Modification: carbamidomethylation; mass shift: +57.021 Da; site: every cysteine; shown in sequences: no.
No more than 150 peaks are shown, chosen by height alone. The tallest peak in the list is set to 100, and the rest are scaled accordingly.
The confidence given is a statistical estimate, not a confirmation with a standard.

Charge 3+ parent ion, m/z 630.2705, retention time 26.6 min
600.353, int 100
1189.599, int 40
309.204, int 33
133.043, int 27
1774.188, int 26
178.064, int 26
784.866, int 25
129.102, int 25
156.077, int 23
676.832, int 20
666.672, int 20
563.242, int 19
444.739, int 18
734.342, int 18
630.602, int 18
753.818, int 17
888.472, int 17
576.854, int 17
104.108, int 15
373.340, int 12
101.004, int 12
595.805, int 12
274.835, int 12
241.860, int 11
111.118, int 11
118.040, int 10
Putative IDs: {"CCTDYTAECKPQVTR": 0.90}
PTMs: only the fixed ones; Formula: C75H121N23O28S3; Intensity explained: 45%; Bond coverage: 6 of 14
Assigned peaks: 133.043 a1, 444.739 y7++, 600.353 y5, 676.832 y11++, 734.342 y12++, 784.866 y13++, 888.472 y7, 1189.599 y10

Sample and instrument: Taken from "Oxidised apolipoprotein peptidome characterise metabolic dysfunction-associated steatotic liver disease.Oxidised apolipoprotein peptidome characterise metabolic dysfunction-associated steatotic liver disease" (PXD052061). Taxonomy: Homo sapiens. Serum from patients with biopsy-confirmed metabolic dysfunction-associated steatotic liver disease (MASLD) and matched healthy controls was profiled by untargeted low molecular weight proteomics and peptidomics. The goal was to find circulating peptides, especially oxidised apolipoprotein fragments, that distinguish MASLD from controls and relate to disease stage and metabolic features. Experimental condition: material: serum. No protease digestion was performed before the peptides were measured. Analysis was carried out on Q Exactive.